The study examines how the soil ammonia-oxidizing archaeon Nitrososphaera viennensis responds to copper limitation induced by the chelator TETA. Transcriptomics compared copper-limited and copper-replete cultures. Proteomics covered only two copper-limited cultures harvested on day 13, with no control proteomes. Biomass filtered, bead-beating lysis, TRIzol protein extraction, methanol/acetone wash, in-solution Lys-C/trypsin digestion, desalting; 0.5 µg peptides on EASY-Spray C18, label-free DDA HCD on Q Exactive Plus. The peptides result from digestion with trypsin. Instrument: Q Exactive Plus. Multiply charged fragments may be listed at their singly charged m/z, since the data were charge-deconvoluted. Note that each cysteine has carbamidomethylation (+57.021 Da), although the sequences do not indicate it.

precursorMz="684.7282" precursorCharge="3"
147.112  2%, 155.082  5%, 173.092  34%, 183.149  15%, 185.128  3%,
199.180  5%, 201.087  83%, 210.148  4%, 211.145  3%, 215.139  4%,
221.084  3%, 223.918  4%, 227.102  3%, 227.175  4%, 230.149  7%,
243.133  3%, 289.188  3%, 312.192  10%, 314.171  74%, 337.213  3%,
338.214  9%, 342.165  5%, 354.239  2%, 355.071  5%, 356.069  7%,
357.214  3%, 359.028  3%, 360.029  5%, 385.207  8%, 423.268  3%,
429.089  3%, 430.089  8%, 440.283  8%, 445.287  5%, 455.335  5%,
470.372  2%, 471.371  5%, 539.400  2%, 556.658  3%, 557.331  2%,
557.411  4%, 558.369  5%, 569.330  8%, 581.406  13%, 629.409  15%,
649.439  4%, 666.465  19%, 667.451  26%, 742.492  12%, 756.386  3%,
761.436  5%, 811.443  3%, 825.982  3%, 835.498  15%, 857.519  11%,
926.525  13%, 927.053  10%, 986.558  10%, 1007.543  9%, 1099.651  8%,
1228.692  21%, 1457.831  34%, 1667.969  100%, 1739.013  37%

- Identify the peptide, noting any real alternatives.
  AELAPITKELEDLALRAAK
Posterior probability: 0.99

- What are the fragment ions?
  1667.969 is y15 | 201.087 is b2 | 314.171 is b3 | 1739.013 is y16 | 173.092 is a2 | 1457.831 is y13 | 1228.692 is y11 | 629.409 is y6 | 183.149 is int. PI-CO | 742.492 is y7 | 857.519 is y8 | 986.558 is y9 | 312.192 is int. PIT | 385.207 is b4 | 440.283 is int. PITK | 569.330 is int. PITKE | 1099.651 is y10 | 230.149 is int. TK | 445.287 is y4 | 558.369 is y5 | 215.139 is int. IT | 825.982 is y15-NH3²⁺ | 211.145 is int. PI | 289.188 is y3 | 357.214 is a4 | 185.128 is int. LA | 243.133 is int. EL | 147.112 is y1

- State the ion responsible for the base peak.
  Assignment for m/z 1667.969: y15, i.e. the last 15 residues (PITKELEDLALRAAK), charge 1+.